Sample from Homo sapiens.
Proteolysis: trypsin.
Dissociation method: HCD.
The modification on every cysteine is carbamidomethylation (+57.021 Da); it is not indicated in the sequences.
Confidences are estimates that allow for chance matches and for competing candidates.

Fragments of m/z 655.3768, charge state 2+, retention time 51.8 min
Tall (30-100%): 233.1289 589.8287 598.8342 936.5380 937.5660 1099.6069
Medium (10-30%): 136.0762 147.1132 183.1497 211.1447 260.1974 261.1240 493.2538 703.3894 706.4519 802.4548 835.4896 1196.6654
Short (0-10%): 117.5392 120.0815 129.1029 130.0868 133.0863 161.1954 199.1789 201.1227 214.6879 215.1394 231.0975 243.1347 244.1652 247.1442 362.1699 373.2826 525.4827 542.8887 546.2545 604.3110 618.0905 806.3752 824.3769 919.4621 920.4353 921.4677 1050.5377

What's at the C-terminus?
Lysine, written K.

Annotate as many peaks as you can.
120.0815 imm(F); 129.1029 y1-H2O+; 130.0868 y1-NH3+; 136.0762 imm(Y); 147.1132 y1+; 183.1497 a2+; 211.1447 b2+; 231.0975 internal TE; 233.1289 internal PY-CO; 260.1974 y2+; 261.1240 internal PY; 362.1699 internal PYT; 373.2826 y3+; 589.8287 y10-H2O++; 598.8342 y10++; 706.4519 y6+; 835.4896 y7+; 919.4621 b8-H2O+; 936.5380 y8+; 1099.6069 y9+; 1196.6654 y10+

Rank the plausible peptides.
IPYTEFSVIIK, 0.99

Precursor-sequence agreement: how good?
The calculated m/z equals 655.3737; accordingly, the error equals +4.7 ppm.

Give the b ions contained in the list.
b2.

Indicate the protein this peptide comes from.
Histone acetyltransferase KAT2B (KAT2B, Q92831), residues 654 to 664.